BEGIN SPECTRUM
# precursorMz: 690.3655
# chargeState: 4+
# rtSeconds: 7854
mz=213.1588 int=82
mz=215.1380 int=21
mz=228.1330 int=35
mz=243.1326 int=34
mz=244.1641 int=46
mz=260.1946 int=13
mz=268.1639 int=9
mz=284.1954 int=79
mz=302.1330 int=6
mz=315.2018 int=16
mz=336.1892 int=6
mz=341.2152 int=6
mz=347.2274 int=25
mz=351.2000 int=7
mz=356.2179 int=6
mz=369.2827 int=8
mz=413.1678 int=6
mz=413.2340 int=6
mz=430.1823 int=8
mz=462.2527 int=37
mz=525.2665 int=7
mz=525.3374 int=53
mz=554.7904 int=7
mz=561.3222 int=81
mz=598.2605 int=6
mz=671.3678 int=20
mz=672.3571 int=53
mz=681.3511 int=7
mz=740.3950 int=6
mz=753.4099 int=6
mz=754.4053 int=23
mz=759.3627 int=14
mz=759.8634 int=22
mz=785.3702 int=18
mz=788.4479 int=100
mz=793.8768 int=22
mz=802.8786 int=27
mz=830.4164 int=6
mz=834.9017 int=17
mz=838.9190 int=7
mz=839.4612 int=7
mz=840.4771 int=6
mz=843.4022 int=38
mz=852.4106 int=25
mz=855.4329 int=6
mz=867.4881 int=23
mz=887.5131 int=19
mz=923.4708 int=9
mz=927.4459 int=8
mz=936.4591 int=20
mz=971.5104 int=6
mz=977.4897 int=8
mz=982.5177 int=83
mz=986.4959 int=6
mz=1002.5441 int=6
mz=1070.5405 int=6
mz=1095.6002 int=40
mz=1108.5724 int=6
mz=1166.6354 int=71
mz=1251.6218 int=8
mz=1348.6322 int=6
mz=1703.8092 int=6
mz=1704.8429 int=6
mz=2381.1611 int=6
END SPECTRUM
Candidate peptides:
1) ELIKDNDFIYHESVPAVVQVDSIK: almost certain, 99%
Formula: C125H196N30O40
Calculated monoisotopic mass: 2757.4225 Da
Error: +3.8 ppm
Share of listed intensity explained: 50%
Bonds covered: 12 of 23
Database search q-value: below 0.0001
Source protein: Vacuolar-sorting protein BRO1 (BRO1, P48582)
Location: 311-334
Labelled peaks: a2 (215.1380); internal-VQ (228.1330); b2 (243.1326); y2 (260.1946); internal-VPA (268.1639); internal-VDS (302.1330); y6-H2O(2+) (336.1892); y3 (347.2274); b3 (356.2179); y4 (462.2527); y5 (561.3222); y6-H2O (671.3678); y6-NH3 (672.3571); y14(2+) (754.4053); b12(2+) (759.3627); b12(2+) 13C (759.8634); y7 (788.4479); b13-H2O(2+) (793.8768); b13(2+) (802.8786); b14-H2O(2+) (843.4022); b14(2+) (852.4106); y8 (887.5131); b16-H2O(2+) (927.4459); b16(2+) (936.4591); b17-NH3(2+) (977.4897); b9-H2O (1070.5405); b10 (1251.6218); b14 (1703.8092)

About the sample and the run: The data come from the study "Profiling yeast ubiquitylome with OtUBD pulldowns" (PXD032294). Sample species: Saccharomyces cerevisiae. The study tests an affinity resin built from a high-affinity ubiquitin-binding domain (OtUBD) for enriching ubiquitylated proteins from budding yeast lysates. One experiment compares OtUBD resin with a control resin under native and denaturing lysis. A second compares OtUBD-enriched ubiquitylomes of wild-type yeast with E3 ligase deletion strains (bre1Δ, pib1Δ) by label-free quantitation. Sample conditions: material: whole cell lysate, affinity pulldown eluate; medium: YPD; time: mid-exponential phase. Digestion: trypsin. Instrument for these spectra: Q Exactive.